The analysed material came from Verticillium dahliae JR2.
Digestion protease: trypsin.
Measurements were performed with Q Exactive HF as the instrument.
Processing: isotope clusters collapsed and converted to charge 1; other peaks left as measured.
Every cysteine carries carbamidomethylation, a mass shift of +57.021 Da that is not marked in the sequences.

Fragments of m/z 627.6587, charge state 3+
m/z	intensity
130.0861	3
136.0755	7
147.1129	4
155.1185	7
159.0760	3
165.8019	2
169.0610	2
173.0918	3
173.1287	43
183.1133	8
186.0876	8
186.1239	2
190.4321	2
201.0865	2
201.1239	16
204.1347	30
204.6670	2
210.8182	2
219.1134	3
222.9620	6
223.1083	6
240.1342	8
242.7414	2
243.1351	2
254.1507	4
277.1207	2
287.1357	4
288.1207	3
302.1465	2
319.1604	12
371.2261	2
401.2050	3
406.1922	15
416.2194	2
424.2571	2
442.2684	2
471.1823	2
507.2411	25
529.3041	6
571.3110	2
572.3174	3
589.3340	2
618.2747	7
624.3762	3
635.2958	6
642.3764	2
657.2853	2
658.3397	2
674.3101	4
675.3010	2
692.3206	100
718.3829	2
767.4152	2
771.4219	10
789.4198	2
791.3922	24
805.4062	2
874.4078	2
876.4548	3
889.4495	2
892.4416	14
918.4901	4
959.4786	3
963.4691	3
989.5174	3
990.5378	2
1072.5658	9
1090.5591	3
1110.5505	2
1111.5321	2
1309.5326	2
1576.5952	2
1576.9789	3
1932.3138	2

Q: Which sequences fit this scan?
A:
  LSAEKLEFATVGQTSDGK - 0.99

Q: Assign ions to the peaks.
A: {"y1-NH3": 130.0861, "y1": 147.1129, "SA internal": 159.0760, "AT internal": 173.0918, "a2": 173.1287, "b2-H2O": 183.1133, "GQ internal": 186.0876, "y2-H2O": 186.1239, "AE internal": 201.0865, "b2": 201.1239, "y2": 204.1347, "FA internal": 219.1134, "LE internal": 243.1351, "b3-H2O": 254.1507, "EF internal": 277.1207, "GQT internal": 287.1357, "SAE internal": 288.1207, "y3": 319.1604, "EKL internal": 371.2261, "b4": 401.2050, "y4": 406.1922, "AEKL internal": 442.2684, "y5": 507.2411, "b5": 529.3041, "y6-NH3": 618.2747, "b6-H2O": 624.3762, "y6": 635.2958, "b6": 642.3764, "y7-H2O": 674.3101, "y7-NH3": 675.3010, "y7": 692.3206, "b7": 771.4219, "y8": 791.3922, "y15(2+)": 805.4062, "y9": 892.4416, "b8": 918.4901, "y10": 963.4691, "b9": 989.5174, "b10-H2O": 1072.5658, "b10": 1090.5591, "y11": 1110.5505}

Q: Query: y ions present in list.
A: y1, y2, y3, y4, y5, y6, y7, y8, y9, y10, y11 and y15.